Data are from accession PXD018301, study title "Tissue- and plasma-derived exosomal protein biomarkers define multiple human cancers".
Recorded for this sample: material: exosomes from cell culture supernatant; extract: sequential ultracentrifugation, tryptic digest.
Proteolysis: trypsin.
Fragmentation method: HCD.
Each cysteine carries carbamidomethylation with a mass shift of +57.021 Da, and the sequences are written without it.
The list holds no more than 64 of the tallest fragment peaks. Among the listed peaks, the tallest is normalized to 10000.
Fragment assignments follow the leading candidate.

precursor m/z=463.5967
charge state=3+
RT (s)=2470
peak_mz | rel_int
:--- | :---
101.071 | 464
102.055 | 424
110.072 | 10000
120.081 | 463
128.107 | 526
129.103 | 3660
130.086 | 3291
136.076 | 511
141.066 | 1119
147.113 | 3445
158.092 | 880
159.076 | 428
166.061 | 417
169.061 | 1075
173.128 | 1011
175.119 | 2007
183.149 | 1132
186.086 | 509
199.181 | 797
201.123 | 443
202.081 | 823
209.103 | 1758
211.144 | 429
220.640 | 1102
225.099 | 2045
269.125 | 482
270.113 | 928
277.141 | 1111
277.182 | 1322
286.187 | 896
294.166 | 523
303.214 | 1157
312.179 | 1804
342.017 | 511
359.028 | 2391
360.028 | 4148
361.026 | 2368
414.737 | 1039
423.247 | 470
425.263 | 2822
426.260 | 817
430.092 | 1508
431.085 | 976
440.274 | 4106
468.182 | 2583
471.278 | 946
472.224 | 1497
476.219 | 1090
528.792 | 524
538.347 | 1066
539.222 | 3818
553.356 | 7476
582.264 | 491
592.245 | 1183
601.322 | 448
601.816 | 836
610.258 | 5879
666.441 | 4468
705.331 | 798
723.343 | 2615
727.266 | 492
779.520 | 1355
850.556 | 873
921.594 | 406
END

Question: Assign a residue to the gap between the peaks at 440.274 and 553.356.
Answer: Taking the difference yields 113.082, in agreement with leucine or isoleucine (L/I), residue mass 113.084.

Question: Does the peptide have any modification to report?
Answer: No modification to report.

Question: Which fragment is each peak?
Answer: 147.113 -> y1 +K, 303.214 -> y2 +R, 440.274 -> y3 +H, 220.640 -> y3++, 553.356 -> y4 +L, 277.182 -> y4++, 666.441 -> y5 +I, 779.520 -> y6 +L, 850.556 -> y7 +A, 921.594 -> y8 +A, 225.099 -> b2 +HS, 468.182 -> b4 +NE, 539.222 -> b5 +A, 270.113 -> b5++, 610.258 -> b6 +A, 723.343 -> b7 +L, 129.103 -> y1-H2O, 130.086 -> y1-NH3, 286.187 -> y2-NH3, 423.247 -> y3-NH3, 592.245 -> b6-H2O, 705.331 -> b7-H2O, 582.264 -> a6, 202.081 -> SN internal, 294.166 -> HR internal, 102.055 -> Imm-E, 110.072 -> Imm-H

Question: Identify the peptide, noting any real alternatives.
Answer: HSNEAALILHRK
Match confidence: high
Close rivals: -

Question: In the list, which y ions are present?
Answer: y1, y2, y3, y4, y5, y6, y7 and y8.

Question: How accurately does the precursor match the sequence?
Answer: That is an error of -0.1 ppm, since the calculated m/z is 463.5968.